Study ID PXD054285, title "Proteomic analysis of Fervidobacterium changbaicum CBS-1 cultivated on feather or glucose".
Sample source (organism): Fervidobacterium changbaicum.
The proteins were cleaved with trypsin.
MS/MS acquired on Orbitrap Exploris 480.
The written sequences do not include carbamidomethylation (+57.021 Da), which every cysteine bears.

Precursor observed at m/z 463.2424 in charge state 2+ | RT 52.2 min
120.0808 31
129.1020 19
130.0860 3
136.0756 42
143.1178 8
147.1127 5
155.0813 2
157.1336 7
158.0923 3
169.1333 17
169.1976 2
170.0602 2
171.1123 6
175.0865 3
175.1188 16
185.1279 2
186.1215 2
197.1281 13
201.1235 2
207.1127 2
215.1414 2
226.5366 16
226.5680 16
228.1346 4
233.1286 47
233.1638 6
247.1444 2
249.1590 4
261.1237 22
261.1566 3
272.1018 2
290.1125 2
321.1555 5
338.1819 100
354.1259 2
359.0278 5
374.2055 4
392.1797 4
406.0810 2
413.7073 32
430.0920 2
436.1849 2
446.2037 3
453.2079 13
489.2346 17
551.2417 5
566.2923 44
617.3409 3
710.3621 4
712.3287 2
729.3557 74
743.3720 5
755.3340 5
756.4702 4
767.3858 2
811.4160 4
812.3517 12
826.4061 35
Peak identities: 175.1188 y1, 338.1819 y2, 453.2079 y3, 566.2923 y4, 729.3557 y5, 826.4061 y6, 413.7073 y6++, 197.1281 b2, 158.0923 y1-NH3, 321.1555 y2-NH3, 436.1849 y3-NH3, 712.3287 y5-NH3, 169.1333 a2, 233.1286 int PY-CO, 261.1237 int PY, 374.2055 int PYL, 392.1797 int YLD, 489.2346 int PYLD, 136.0756 imm. Y
Candidate: VPYLDYR
How sure: confident, 99%
Mods: none | Chemical formula: C44H64N10O12 | Precursor mass error: -0.3 ppm | Explained intensity: 70% | Cleavages seen: 6 of 6 | Order not shown by the fragments: none